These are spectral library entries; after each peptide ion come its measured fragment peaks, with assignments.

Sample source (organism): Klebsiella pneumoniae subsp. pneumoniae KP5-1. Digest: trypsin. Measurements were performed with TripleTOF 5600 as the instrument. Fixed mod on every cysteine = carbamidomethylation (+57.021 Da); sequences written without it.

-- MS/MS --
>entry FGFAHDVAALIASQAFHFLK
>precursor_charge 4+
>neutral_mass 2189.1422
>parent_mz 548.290
199.183  14%,
205.096  12% [b2],
239.128  10%,
269.117  13%,
338.146  12% [b6(2+)],
341.284  10%,
359.306  10%,
369.232  11%,
373.690  17%,
407.258  16% [y3],
451.329  16%,
468.385  9%,
484.233  11% [internal QAFH],
501.267  12%,
504.240  10%,
513.279  10%,
515.253  12% [b10(2+)],
524.785  58% [y9(2+)],
528.208  17%,
530.311  13%,
531.341  14%,
544.310  34% [y4],
581.322  49% [y10(2+)],
607.289  10%,
614.304  9%,
627.305  12%,
637.878  17% [y11(2+)],
662.684  14% [y18(3+)],
670.340  9%,
675.261  13%,
681.696  35% [y19(3+)],
682.041  27% [b19(3+)],
691.393  50% [y5],
698.303  37%,
746.347  15%,
762.424  69% [y6],
769.348  42%,
774.360  25% [b7],
789.359  9%,
817.401  15% [a8],
825.414  19%,
845.390  56% [b8],
854.452  11%,
872.450  13%,
872.467  17%,
882.440  46%,
888.423  25% [a9],
890.481  36% [y7],
902.445  26%,
916.436  100% [b9],
916.445  21%,
958.506  13%,
977.510  71% [y8],
1005.516  12%,
1029.525  85% [b10],
1031.529  11% [y9-NH3],
1048.561  71% [y9],
1077.682  10%,
1161.653  19% [y10],
1345.773  25% [y12],
1416.791  15% [y13],
1717.795  9%,
1954.051  17%,
2357.146  13%
Estimated probability: 99%